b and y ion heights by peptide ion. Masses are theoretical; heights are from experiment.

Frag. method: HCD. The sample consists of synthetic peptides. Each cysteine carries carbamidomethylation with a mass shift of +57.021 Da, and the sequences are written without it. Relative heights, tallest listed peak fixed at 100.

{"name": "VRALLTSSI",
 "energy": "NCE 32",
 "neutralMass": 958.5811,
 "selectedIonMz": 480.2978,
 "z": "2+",
 "m_z": [132.102, 219.134, 256.177, 277.195, 306.166, 327.214, 327.719, 407.214, 440.298, 553.382, 654.430, 741.462, 828.494],
 "intensity": [100, 100, 8, 3, 8, 7, 13, 2, 43, 89, 62, 71, 76],
 "assignment": ["y1", "y2", "b2", "b5++", "y3", "b3", "b6++", "y4", "b4", "b5", "b6", "b7", "b8"]}

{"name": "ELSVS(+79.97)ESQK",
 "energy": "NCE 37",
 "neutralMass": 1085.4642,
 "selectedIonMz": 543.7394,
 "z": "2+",
 "m_z": [147.113, 243.134, 275.171, 330.166, 362.203, 491.246, 658.244, 844.345],
 "intensity": [100, 33, 16, 13, 58, 30, 30, 13],
 "assignment": ["y1", "b2", "y2", "b3", "y3", "y4", "y5", "y7"]}

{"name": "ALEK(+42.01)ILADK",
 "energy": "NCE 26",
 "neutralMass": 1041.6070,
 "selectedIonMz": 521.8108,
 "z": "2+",
 "m_z": [147.113, 185.128, 262.140, 314.171, 333.177, 429.750, 446.261, 484.277, 486.292, 559.345, 597.361, 710.445, 729.451, 781.482, 858.493, 896.509, 971.577],
 "intensity": [6, 48, 12, 5, 30, 36, 20, 14, 27, 24, 12, 6, 33, 1, 100, 2, 2],
 "assignment": ["y1", "b2", "y2", "b3", "y3", "y7++", "y4", "b4", "y8++", "y5", "b5", "b6", "y6", "b7", "y7", "b8", "y8"]}

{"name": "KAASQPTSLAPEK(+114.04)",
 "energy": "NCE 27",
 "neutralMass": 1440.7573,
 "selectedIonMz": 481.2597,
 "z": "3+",
 "m_z": [244.129, 261.156, 271.176, 279.648, 292.164, 342.687, 358.208, 386.203, 390.198, 430.230, 442.745, 478.264, 478.756, 486.267, 487.251, 558.288, 671.372, 684.367, 758.404, 771.400, 859.452, 884.484, 955.521, 956.505],
 "intensity": [15, 21, 1, 4, 2, 8, 1, 2, 4, 4, 3, 3, 3, 22, 100, 22, 3, 4, 10, 19, 1, 14, 10, 6],
 "assignment": ["y3++", "y1", "b3", "y4++", "b6++", "b7++", "b4", "b8++", "y2", "y7++", "b9++", "b10++", "y8++", "b5", "y3", "y4", "y5", "b7", "y6", "b8", "y7", "b9", "b10", "y8"]}

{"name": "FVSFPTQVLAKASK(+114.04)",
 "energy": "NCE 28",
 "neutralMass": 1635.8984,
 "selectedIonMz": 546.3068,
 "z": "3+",
 "m_z": [247.144, 261.156, 334.176, 348.188, 366.224, 419.225, 479.788, 481.245, 530.311, 547.320, 578.838, 618.357, 652.372, 695.888, 731.441, 745.422, 807.404, 830.509, 906.472, 958.568, 1059.616, 1156.668],
 "intensity": [33, 9, 8, 7, 3, 6, 2, 2, 1, 9, 100, 24, 15, 22, 31, 3, 5, 18, 3, 6, 5, 6],
 "assignment": ["b2", "y1", "b3", "y2", "y6++", "y3", "y8++", "b4", "y9++", "y4", "y10++", "y5", "y11++", "y12++", "y6", "y13++", "b7", "y7", "b8", "y8", "y9", "y10"]}

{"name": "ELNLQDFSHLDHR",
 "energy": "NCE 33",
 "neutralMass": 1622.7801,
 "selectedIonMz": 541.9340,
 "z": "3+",
 "m_z": [175.119, 243.134, 312.178, 357.177, 382.694, 427.205, 456.228, 513.741, 540.289, 577.771, 634.313, 677.348, 691.334, 747.876, 764.380, 911.448, 1026.475, 1154.534],
 "intensity": [15, 7, 100, 6, 8, 10, 13, 23, 12, 18, 17, 10, 16, 1, 12, 8, 10, 4],
 "assignment": ["y1", "b2", "y2", "b3", "y6++", "y3", "y7++", "y8++", "y4", "y9++", "y10++", "y5", "y11++", "y12++", "y6", "y7", "y8", "y9"]}

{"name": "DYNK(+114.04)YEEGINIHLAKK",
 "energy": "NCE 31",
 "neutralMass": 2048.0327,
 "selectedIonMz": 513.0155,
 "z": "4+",
 "m_z": [147.113, 275.208, 279.098, 298.698, 318.143, 346.245, 355.240, 393.140, 412.261, 459.329, 468.803, 497.314, 552.974, 561.835, 590.988, 596.388, 626.356, 635.278, 707.888, 709.472, 798.342, 823.515, 828.957, 927.384, 993.620, 1122.663],
 "intensity": [45, 17, 37, 3, 4, 21, 8, 11, 36, 23, 12, 100, 17, 91, 22, 43, 55, 32, 48, 10, 13, 44, 6, 5, 12, 5],
 "assignment": ["y1", "y2", "b2", "y5++", "b4++", "y3", "y6++", "b3", "y7++", "y4", "y8++", "y9++", "y13+++", "y10++", "y14+++", "y5", "y11++", "b4", "y12++", "y6", "b5", "y7", "y13++", "b6", "y9", "y10"]}

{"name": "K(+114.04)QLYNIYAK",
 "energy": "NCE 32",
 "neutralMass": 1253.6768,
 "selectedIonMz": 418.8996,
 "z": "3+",
 "m_z": [147.113, 186.106, 218.150, 371.204, 381.213, 484.288, 494.297, 608.340, 647.351, 761.394, 771.404, 884.488],
 "intensity": [58, 4, 64, 41, 100, 68, 33, 48, 13, 14, 38, 7],
 "assignment": ["y1", "b2++", "y2", "b2", "y3", "b3", "y4", "y5", "b4", "b5", "y6", "y7"]}

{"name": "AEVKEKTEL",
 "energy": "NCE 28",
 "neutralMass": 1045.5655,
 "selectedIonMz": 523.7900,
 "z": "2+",
 "m_z": [132.102, 201.087, 261.145, 300.155, 362.192, 374.216, 393.721, 423.750, 428.250, 458.243, 488.271, 490.287, 557.293, 619.330, 685.388, 747.425, 786.436, 846.493, 915.478, 975.536],
 "intensity": [10, 80, 4, 13, 6, 8, 5, 100, 4, 48, 17, 8, 9, 35, 13, 59, 12, 53, 6, 3],
 "assignment": ["y1", "b2", "y2", "b3", "y3", "y6++", "b7++", "y7++", "b4", "b8++", "y8++", "y4", "b5", "y5", "b6", "y6", "b7", "y7", "b8", "y8"]}

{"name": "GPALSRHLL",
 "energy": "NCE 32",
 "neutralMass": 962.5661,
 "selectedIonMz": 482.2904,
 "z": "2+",
 "m_z": [132.102, 155.081, 226.119, 245.186, 339.203, 360.201, 369.735, 382.245, 405.253, 416.743, 453.780, 538.346, 582.336, 625.378, 719.395, 738.462, 809.499, 832.479, 906.552],
 "intensity": [2, 55, 48, 11, 4, 32, 5, 7, 2, 28, 22, 8, 19, 85, 48, 73, 100, 3, 1],
 "assignment": ["y1", "b2", "b3", "y2", "b4", "b7++", "y6++", "y3", "y7++", "b8++", "y8++", "y4", "b6", "y5", "b7", "y6", "y7", "b8", "y8"]}